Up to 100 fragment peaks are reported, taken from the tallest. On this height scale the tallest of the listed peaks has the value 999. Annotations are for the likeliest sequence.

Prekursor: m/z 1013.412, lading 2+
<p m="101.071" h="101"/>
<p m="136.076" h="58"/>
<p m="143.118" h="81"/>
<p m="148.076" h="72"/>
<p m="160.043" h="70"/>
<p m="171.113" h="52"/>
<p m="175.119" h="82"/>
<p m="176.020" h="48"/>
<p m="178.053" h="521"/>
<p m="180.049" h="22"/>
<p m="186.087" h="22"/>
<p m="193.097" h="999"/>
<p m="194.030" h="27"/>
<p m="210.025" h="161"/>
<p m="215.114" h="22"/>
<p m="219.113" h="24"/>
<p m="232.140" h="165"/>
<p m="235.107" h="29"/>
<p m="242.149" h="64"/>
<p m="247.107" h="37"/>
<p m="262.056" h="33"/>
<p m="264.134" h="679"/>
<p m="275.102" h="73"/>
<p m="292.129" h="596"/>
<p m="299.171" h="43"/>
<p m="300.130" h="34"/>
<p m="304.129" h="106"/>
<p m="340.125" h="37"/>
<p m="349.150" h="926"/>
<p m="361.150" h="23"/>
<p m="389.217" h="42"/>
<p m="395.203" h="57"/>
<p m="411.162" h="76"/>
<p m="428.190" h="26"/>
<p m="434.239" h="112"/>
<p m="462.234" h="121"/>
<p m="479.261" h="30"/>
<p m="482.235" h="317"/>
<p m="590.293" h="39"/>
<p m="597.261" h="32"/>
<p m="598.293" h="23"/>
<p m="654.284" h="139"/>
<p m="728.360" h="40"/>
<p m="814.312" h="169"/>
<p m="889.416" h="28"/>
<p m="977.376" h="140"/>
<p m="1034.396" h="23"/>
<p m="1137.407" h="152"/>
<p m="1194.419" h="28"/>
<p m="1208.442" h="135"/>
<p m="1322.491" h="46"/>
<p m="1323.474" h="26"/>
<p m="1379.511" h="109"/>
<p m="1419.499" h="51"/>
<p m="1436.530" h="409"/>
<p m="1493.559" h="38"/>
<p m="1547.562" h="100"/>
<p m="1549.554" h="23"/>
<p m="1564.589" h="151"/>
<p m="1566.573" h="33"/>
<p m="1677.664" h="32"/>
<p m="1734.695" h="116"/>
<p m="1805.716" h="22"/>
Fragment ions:
| m/z | ion |
|---|---|
| 175.12 | y1 +R |
| 232.14 | y2 +G |
| 395.20 | y3 +Y |
| 482.24 | y4 +S |
| 597.26 | y5 +D |
| 654.28 | y6 +G |
| 814.31 | y7 +C(cam) |
| 977.38 | y8 +Y |
| 1137.41 | y9 +C(cam) |
| 1208.44 | y10 +A |
| 1322.49 | y11 +N |
| 1379.51 | y12 +G |
| 1436.53 | y13 +G |
| 1564.59 | y14 +Q |
| 1677.66 | y15 +L |
| 1734.70 | y16 +G |
| 1805.72 | y17 +A |
| 292.13 | b2 +(cam)-YA |
| 349.15 | b3 +G |
| 462.23 | b4 +L |
| 590.29 | b5 +Q |
| 889.42 | b9 |
| 215.11 | y2-NH3 |
| 1419.50 | y13-NH3 |
| 1547.56 | y14-NH3 |
| 193.10 | a1 |
| 264.13 | a2 |
| 434.24 | a4 |
| 143.12 | int(GL-CO) |
| 171.11 | int(GL) |
| 186.09 | int(QG) |
| 242.15 | int(LQ) |
| 299.17 | int(GLQ) |
| 300.13 | int(GGNA) |
| 101.07 | Q immonium |
| 136.08 | Y immonium |
Top hit: (cam)-YAGLQGGNAC(cam)YC(cam)GDSYGR
Probability: 85%
Modified residues: carbamidomethylation on the N-terminus, carbamidomethylation on C10 and carbamidomethylation on C12
Formula: C83H120N26O30S2
Calculated mass: 2024.8105 Da
Matched intensity: 79%
Bond coverage: 17 of 17
Observed mass: 2024.809 Da
Order not shown by the fragments: none

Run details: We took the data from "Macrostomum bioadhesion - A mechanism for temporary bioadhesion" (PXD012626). This one is from Macrostomum lignano. Recorded for this sample: strain: DV1; material: adhesive footprints. The protease here was trypsin. Recorded with HCD fragmentation (instrument: Q Exactive).